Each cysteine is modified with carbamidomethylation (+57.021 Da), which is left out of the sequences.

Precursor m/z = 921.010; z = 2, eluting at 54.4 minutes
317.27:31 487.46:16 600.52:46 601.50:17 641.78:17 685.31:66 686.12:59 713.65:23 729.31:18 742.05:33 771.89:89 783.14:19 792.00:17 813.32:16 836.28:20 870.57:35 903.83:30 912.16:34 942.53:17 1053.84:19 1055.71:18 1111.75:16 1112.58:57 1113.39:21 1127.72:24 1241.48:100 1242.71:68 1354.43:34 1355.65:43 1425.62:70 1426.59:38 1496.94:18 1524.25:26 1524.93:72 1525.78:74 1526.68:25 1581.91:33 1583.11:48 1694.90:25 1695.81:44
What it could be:
  GIEGDIERLEELAVGIK	confident, 99%
Modified residues: none
Formula: C80H137N21O28
Matched intensity: 62%
Cleavages seen: 12 of 16
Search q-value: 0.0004
Observed mass: 1840.005 Da
Stretches of unproven order: G1-I2, G4-D5, I6-E7, L9-E10
Fragment assignments:
317.27 31 y3
487.46 16 y5
600.52 46 y6
601.50 17 y6 iso1
641.78 17 unknown
685.31 66 y12^2+
686.12 59 unknown
713.65 23 b13^2+
729.31 18 y7
742.05 33 unknown
771.89 89 y14^2+
783.14 19 unknown
792.00 17 unknown
813.32 16 unknown
836.28 20 y15^2+
870.57 35 b8
903.83 30 unknown
912.16 34 prec-H2O^2+
942.53 17 unknown
1053.84 19 unknown
1055.71 18 unknown
1111.75 16 unknown
1112.58 57 b10
1113.39 21 b10 iso1
1127.72 24 y10
1241.48 100 b11
1242.71 68 unknown
1354.43 34 unknown
1355.65 43 unknown
1425.62 70 b13
1426.59 38 b13 iso1
1496.94 18 unknown
1524.25 26 unknown
1524.93 72 b14
1525.78 74 b14 iso1
1526.68 25 unknown
1581.91 33 b15
1583.11 48 unknown
1694.90 25 b16
1695.81 44 unknown

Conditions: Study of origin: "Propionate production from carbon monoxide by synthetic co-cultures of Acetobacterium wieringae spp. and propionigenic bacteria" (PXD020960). Species in the dataset: Acetobacterium wieringae and Anaerotignum neopropionicum DSM 3847. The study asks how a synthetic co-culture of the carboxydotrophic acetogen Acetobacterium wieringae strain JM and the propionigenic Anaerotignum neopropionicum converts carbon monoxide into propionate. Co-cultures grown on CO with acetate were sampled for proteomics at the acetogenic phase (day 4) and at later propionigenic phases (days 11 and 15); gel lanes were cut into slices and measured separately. Sample conditions: strain: Acetobacterium wieringae strain JM + Anaerotignum neopropionicum DSM 3847; material: cell pellet; treatment: carbon monoxide with 20 mM acetate; medium: basal medium with 1 mM formate, 0.1 g/L yeast extract, 20 mM acetate, CO/N2/CO2 (50:30:20) headspace; time: day 15; extract: SDS lysate, in-gel trypsin digest; fraction: gel slice 1. Cleavage enzyme: trypsin. Mass spectrometer LTQ Orbitrap, fragmentation CID. Fragment tolerance: 0.5 m/z.